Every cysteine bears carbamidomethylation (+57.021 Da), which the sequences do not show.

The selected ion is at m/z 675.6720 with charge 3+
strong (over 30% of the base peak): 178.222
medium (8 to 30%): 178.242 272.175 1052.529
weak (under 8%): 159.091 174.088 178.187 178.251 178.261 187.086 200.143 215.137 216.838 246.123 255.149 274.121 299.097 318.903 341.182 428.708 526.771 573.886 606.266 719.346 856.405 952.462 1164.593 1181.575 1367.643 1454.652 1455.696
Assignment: WITGISWEPVHLSSPCR
ID confidence: 90%
Other contenders: n/a
Elemental formula: C92H137N25O25S; Theoretical neutral mass: 2023.9938 Da; Precursor mass error: +0.2 ppm; Explained intensity: 26%; Backbone bonds with an ion: 6 of 16; Neutral mass: 2023.994 Da; Order not shown by the fragments: W1-S6, P9-V10, S13-R17
What each peak is:
606.266	y5
719.346	y6
856.405	y7
428.708	y7++
1052.529	y9
526.771	y9++
1181.575	y10
1367.643	y11
272.175	a2
159.091	W immonium

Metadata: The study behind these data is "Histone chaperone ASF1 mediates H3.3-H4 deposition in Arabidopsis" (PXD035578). Taxonomy: Arabidopsis thaliana. Experimental condition: strain: Col-0; method: IP-MS, 140 min gradient, Orbitrap. Proteolysis was carried out with trypsin. The data were collected using HCD fragmentation.